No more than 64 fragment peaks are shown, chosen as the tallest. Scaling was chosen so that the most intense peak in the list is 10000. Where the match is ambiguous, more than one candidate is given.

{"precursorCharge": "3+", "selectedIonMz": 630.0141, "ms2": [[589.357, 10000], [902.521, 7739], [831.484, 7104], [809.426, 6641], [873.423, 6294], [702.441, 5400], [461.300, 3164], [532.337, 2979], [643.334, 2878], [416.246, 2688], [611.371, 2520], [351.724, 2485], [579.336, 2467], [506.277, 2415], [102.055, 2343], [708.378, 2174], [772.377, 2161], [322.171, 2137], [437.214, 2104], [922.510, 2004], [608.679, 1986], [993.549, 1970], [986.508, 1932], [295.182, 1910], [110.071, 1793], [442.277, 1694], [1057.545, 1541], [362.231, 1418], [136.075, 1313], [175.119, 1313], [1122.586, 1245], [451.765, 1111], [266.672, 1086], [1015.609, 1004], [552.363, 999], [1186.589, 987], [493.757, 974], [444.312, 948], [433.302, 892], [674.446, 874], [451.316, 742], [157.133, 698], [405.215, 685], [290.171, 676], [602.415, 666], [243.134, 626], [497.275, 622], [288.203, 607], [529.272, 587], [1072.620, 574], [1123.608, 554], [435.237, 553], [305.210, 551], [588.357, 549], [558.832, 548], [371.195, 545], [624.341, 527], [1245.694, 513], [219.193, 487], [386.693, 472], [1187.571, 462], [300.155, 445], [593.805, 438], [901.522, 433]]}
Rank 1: [+304.2054]-GVAGLEAITEHAM[+15.9949]LR
Certainty: firm, 99%
Modifications: an iTRAQ 8-plex tag on the N-terminus and oxidation on M13; Molecular formula: C74[13C]7H138N23[15N]O25S; Precursor error: +0.7 ppm; Matched intensity: 82%; Protein's organism: Phaeodactylum tricornutum; Order not shown by the fragments: none
Labelled peaks: 175.12: y1+ | 288.20: y2+ | 435.24: y3+ | 506.28: y4+ | 643.33: y5+ | 322.17: y5++ | 772.38: y6+ | 386.69: y6++ | 873.42: y7+ | 437.21: y7++ | 986.51: y8+ | 493.76: y8++ | 1057.55: y9+ | 529.27: y9++ | 1186.59: y10+ | 593.81: y10++ | 362.23: b1+ | 461.30: b2+ | 532.34: b3+ | 589.36: b4+ | 702.44: b5+ | 831.48: b6+ | 902.52: b7+ | 1015.61: b8+ | 1245.69: b10+ | 442.28: y4-CH4SO+ | 579.34: y5-CH4SO+ | 290.17: y5-CH4SO++ | 708.38: y6-CH4SO+ | 809.43: y7-CH4SO+ | 405.22: y7-CH4SO++ | 922.51: y8-CH4SO+ | 993.55: y9-CH4SO+ | 497.28: y9-CH4SO++ | 1122.59: y10-CH4SO+ | 433.30: a2+ | 674.45: a5+ | 608.68: parent-CH4SO+++ | 624.34: parent-NH3+++ | 243.13: internal LE | 300.16: internal GLE | 102.06: E immonium | 110.07: H immonium | 305.21: intact tag

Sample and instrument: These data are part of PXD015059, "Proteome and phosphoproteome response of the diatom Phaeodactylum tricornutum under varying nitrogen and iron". Organism(s): Phaeodactylum tricornutum. The sample: material: cells. The protease here was trypsin. The instrument in this experiment was LTQ Orbitrap Velos.